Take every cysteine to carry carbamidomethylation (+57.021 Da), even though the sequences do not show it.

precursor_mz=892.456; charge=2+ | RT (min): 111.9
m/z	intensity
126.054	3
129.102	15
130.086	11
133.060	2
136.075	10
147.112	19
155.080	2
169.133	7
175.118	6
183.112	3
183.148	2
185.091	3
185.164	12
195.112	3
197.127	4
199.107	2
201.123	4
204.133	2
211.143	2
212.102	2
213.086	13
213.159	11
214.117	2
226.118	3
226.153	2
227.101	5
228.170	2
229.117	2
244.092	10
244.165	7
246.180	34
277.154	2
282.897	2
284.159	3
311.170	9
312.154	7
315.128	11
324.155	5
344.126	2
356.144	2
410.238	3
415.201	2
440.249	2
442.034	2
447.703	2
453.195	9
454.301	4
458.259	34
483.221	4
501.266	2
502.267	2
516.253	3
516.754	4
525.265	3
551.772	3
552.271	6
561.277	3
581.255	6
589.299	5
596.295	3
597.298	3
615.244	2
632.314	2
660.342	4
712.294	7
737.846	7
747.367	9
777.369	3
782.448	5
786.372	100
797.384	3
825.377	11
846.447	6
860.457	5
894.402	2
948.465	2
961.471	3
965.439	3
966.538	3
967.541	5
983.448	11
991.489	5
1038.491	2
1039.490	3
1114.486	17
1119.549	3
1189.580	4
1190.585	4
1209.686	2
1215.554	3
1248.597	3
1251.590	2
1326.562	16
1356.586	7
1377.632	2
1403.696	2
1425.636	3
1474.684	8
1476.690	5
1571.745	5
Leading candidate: VLPPEEQMISAMPDVK (very high, 99%)
Explained intensity: 59%
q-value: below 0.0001
From protein: Protein phosphatase 1G (PPM1G, A0A671YMP4)
Location: 428-443
Taxon: Sparus aurata
Observed mass: 1782.897 Da
Identified fragments: 129.102 y1-H2O+; 130.086 y1-NH3+; 147.112 y1+; 183.112 internal-IS-H2O; 183.148 internal-LP-CO; 185.091 internal-PD-CO; 185.164 a2+; 195.112 internal-PP; 199.107 internal-PE-CO; 201.123 internal-IS; 211.143 internal-LP; 213.086 internal-PD; 213.159 b2+; 227.101 internal-PE; 228.170 y2-H2O+; 246.180 y2+; 312.154 internal-PDV; 324.155 internal-PPE; 344.126 internal-MPD; 356.144 internal-PEE; 440.249 y4-H2O+; 453.195 internal-PPEE; 458.259 y4+; 581.255 internal-PPEEQ; 589.299 y5+; 615.244 internal-PEEQM; 660.342 y6+; 712.294 internal-PPEEQM; 737.846 y13++; 747.367 y7+; 777.369 y14-H2O++; 786.372 y14++; 860.457 y8+; 991.489 y9+; 1119.549 y10+; 1248.597 y11+; 1377.632 y12+; 1474.684 y13+; 1571.745 y14+

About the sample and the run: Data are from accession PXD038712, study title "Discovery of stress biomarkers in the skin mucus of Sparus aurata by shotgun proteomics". Sampled organism(s): Sparus aurata. Sample details: material: skin mucus; treatment: hypoxia. The protease here was trypsin. Mass spectrometer used: Q Exactive.